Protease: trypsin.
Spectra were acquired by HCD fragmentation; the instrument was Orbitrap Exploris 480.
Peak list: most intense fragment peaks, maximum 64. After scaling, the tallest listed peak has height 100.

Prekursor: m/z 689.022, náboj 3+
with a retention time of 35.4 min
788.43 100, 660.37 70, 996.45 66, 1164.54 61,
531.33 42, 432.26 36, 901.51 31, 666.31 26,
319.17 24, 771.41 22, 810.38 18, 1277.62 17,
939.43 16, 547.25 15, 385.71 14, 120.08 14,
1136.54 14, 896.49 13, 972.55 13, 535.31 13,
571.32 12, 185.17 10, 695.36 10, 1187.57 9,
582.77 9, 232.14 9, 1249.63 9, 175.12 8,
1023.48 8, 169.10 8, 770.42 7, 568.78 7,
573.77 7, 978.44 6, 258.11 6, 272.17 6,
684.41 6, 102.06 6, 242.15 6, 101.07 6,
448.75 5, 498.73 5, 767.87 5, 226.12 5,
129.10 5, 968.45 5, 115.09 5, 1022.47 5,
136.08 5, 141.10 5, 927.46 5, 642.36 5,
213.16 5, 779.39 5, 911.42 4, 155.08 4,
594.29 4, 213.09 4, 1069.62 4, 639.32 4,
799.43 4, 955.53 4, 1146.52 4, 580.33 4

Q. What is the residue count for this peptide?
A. The peptide is 18 residues long.

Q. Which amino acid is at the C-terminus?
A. Arginine, R.

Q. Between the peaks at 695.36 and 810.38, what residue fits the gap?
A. With a residue mass of 115.03, aspartate (D) matches the gap of 115.02.

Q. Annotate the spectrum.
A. 175.12 is y1 +R, 232.14 is y2 +G, 319.17 is y3 +S, 432.26 is y4 +L, 531.33 is y5 +V, 660.37 is y6 +E, 788.43 is y7 +Q, 901.51 is y8 +I, 972.55 is y9 +A, 535.31 is y10(2+) +P, 580.33 is b4, 695.36 is b5 +D, 810.38 is b6 +D, 939.43 is b7 +E, 996.45 is b8 +G, 498.73 is b8(2+), 547.25 is b9(2+) +P, 1164.54 is b10 +A, 582.77 is b10(2+), 1277.62 is b11 +I, 639.32 is b11(2+), 767.87 is b13(2+) +QE, 642.36 is y6-H2O, 770.42 is y7-H2O, 771.41 is y7-NH3, 385.71 is y7-H2O(2+), 955.53 is y9-NH3, 978.44 is b8-H2O, 1146.52 is b10-H2O, 573.77 is b10-H2O(2+), 911.42 is a7, 968.45 is a8, 1136.54 is a10, 1249.63 is a11, 141.10 is internal-PA-CO, 155.08 is internal-GP, 169.10 is internal-PA, 185.17 is internal-VL-CO, 213.16 is internal-VL, 226.12 is internal-GPA, 242.15 is internal-IQ, 258.11 is internal-QE, 101.07 is imm. Q, 102.06 is imm. E, 120.08 is imm. F, 136.08 is imm. Y

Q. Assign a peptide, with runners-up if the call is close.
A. LRYFDDEGPAIQEVLSGR
Posterior probability: 99%